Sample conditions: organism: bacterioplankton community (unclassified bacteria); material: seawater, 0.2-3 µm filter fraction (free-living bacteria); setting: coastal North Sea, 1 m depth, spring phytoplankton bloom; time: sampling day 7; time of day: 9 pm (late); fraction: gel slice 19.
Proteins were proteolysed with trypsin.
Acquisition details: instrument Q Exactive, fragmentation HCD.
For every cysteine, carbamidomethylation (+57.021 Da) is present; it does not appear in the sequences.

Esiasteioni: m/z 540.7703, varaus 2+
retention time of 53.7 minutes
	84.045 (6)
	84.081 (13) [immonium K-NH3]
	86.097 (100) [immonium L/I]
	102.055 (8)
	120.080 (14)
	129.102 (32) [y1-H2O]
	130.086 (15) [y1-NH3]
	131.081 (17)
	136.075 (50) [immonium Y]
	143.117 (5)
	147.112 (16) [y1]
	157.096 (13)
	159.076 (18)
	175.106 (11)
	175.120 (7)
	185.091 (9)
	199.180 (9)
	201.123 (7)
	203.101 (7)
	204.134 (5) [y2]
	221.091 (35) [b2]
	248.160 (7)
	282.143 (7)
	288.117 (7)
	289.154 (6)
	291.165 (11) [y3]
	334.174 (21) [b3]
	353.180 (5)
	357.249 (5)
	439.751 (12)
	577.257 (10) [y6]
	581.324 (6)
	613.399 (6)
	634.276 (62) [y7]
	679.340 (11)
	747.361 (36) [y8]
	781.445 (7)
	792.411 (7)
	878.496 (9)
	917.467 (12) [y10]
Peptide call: YGLLGGNDSGK, very high
Molecular formula: C46H73N13O17
Calculated monoisotopic mass: 1079.5247 Da
Mass error: +1.2 ppm
Explained intensity: 65%
Backbone bonds with an ion: 8 of 10
Observed mass: 1079.526 Da
Residues whose order the peaks leave open: G6-D8